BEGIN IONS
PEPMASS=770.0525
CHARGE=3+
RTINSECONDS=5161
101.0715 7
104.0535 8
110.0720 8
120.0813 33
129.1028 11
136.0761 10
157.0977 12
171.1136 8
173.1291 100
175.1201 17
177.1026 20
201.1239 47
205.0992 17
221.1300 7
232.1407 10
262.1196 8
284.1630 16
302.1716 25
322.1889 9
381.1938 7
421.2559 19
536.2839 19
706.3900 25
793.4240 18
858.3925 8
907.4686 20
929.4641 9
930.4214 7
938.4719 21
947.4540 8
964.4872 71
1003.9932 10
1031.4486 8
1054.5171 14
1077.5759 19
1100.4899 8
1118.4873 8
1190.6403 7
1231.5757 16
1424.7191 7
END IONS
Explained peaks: 104.0535 = imm(M) | 110.0720 = imm(H) | 120.0813 = imm(F) | 171.1136 = int. IG | 173.1291 = a(2) | 175.1201 = y(1) | 201.1239 = b(2) | 284.1630 = b(3)-H2O | 302.1716 = b(3) | 322.1889 = y(2) | 421.2559 = y(3) | 536.2839 = y(4) | 706.3900 = y(6) | 793.4240 = y(7) | 907.4686 = y(8) | 929.4641 = y(18)-H2O(2+) | 938.4719 = y(18)(2+) | 947.4540 = y(9)-NH3 | 964.4872 = y(9) | 1003.9932 = y(19)(2+) | 1054.5171 = y(20)(2+) | 1077.5759 = y(10) | 1100.4899 = b(11)-H2O | 1118.4873 = b(11) | 1190.6403 = y(11) | 1231.5757 = b(12)
Possible identities:
1) SLTMGAGEHSFLIGNSGIDVFR: secure, 99%
Modified residues: none
Monoisotopic mass: 2307.1318 Da
Error: +1.7 ppm
Share of listed intensity explained: 80%
Backbone bonds with an ion: 13 of 21
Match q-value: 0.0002
Protein match: Uncharacterized protein (AXG93_3253s1090, A0A176WQE4)
Position in protein: 257-278
Stretches of unproven order: S1-L2, G5-F11, G17-I18

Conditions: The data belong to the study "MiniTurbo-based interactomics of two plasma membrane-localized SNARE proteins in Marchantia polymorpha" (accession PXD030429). The sample was sourced from Marchantia polymorpha. Digested with trypsin. Setup: Q Exactive, HCD.